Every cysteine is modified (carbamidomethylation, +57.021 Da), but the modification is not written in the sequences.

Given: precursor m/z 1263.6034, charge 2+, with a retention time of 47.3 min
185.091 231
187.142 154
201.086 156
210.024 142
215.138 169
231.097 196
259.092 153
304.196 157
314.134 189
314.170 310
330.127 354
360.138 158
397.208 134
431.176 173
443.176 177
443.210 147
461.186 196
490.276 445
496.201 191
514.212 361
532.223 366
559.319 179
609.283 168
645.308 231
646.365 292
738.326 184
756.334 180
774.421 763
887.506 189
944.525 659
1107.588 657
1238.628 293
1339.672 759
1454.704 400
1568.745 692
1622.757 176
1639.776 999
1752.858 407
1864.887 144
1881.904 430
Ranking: {"TTEEAIEIANDTMYGLGAGVWTR(me2)": "90%"}
Elemental formula: C110H172N28O38S
Precursor error: -7.3 ppm
Intensity explained: 89%
Taxon: Flavobacterium johnsoniae
Assigned peaks: 185.091 is b2-H2O | 201.086 is internal-EA | 231.097 is internal-TE | 259.092 is internal-EE | 304.196 is y2 | 314.134 is b3-H2O | 314.170 is internal-EAI | 330.127 is internal-EEA | 360.138 is internal-TEE | 431.176 is internal-TEEA | 443.176 is b4-H2O | 443.210 is internal-EEAI | 461.186 is b4 | 490.276 is y3 | 514.212 is b5-H2O | 532.223 is b5 | 645.308 is b6 | 646.365 is y5 | 756.334 is b7-H2O | 774.421 is y7 | 887.506 is y8 | 944.525 is y9 | 1107.588 is y10 | 1238.628 is y11 | 1339.672 is y12 | 1454.704 is y13 | 1568.745 is y14 | 1622.757 is y15-NH3 | 1639.776 is y15 | 1752.858 is y16 | 1864.887 is y17-NH3 | 1881.904 is y17

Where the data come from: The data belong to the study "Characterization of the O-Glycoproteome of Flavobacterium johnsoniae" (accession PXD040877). Taxon: Flavobacterium johnsoniae UW101. The sample: strain: UW101; material: soluble fraction; extract: SDS-PAGE gel bands, trypsin digest. For digestion, trypsin was used. Data acquired on Orbitrap Fusion Lumos.